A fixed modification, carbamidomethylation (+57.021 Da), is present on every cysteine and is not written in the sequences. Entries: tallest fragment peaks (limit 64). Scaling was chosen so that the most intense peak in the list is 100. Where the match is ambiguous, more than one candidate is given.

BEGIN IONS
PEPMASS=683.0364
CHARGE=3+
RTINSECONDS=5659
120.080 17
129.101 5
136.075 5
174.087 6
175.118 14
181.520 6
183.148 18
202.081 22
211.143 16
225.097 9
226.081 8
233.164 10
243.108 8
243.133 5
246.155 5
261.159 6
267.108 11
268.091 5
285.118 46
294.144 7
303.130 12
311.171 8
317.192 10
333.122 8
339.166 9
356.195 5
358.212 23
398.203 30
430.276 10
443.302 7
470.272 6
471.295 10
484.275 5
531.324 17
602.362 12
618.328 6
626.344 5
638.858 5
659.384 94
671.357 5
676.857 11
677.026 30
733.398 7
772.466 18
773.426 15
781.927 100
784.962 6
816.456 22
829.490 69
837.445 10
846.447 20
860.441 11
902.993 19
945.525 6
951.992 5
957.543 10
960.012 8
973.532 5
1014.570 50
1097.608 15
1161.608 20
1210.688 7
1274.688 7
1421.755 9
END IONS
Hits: {"NSTLPIFIM(+15.99)GQGLGATIAAR": 0.99}
Calculated monoisotopic mass: 2046.0932 Da | Matched intensity: 69% | Bonds covered: 17 of 19 | From protein: Serine aminopeptidase S33 domain-containing protein (TGME49_286580, S8F5C0) | Residues: 193-212 | Stretches of unproven order: N1-S2, P5-I6
Ion assignments:
659.38  y7
829.49  y9
1014.57  y11
285.12  b3-H2O
677.03  p-H2O+++
398.20  b4-H2O
358.21  internal PIF
202.08  b2
816.46  y16++
1161.61  y12
772.47  y8
183.15  internal LP-CO
120.08  immonium F
531.32  y5
211.14  internal LP
1097.61  y12-CH4SO
773.43  b7
175.12  y1
303.13  b3
602.36  y6
471.30  internal LPIF
957.54  y10
317.19  y3
430.28  y4
233.16  internal IF-CO
1421.76  y14
333.12  internal M(+15.99)GQ
243.11  internal GQG
1274.69  y13
1210.69  y13-CH4SO
174.09  a2
470.27  y10-H2O++
261.16  internal IF
618.33  internal PIFIM(+15.99)
246.16  y2
356.20  internal GQGL
626.34  b6

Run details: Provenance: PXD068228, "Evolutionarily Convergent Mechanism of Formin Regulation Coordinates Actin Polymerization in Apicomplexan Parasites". The specimen is from Toxoplasma gondii ME49. Sample conditions: strain: ME49; extract: in-gel tryptic digest. Proteolytic enzyme: trypsin. Analysis was carried out on Orbitrap Eclipse.